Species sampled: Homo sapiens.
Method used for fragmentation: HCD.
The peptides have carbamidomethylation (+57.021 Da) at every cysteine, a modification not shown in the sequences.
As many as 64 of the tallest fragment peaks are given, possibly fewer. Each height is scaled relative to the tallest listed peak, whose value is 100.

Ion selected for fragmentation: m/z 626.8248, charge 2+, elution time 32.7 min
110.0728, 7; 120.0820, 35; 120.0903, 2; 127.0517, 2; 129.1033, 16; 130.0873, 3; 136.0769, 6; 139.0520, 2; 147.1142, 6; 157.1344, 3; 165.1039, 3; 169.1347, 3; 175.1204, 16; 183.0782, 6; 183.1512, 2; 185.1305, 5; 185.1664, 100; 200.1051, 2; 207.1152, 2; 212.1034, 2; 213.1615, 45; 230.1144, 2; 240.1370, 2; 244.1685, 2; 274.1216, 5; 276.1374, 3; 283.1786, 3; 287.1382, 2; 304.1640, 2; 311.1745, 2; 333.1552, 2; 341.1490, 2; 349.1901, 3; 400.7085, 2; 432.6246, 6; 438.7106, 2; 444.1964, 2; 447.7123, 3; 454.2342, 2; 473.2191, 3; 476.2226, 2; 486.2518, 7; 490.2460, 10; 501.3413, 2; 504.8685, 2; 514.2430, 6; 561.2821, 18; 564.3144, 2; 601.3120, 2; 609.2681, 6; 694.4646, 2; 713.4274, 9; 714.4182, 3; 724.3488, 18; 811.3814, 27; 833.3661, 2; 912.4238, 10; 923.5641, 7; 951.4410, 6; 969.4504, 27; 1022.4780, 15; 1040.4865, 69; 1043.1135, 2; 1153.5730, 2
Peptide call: VLAGTSYAWER, almost certain, 99%
Modifications: none; Molecular formula: C57H85N15O17; Share of listed intensity explained: 69%; Protein match: 3-hydroxyanthranilate 3,4-dioxygenase (HAAO, P46952); Residues: 256-266; Order not fixed by the main ion series: none
Peak annotations: y1 (175.12), y2 (304.16), y3 (490.25), y4 (561.28), y5 (724.35), y6 (811.38), y7 (912.42), y8 (969.45), y9 (1040.49), y10 (1153.57), b2 (213.16), y2-NH3 (287.14), y3-NH3 (473.22), y7-H2O²⁺ (447.71), y8-H2O (951.44), y8-H2O²⁺ (476.22), y9-H2O (1022.48), a2 (185.17), internal LA-CO (157.13), internal LA (185.13), internal AGT-H2O (212.10), internal AGT (230.11), imm(Y) (136.08)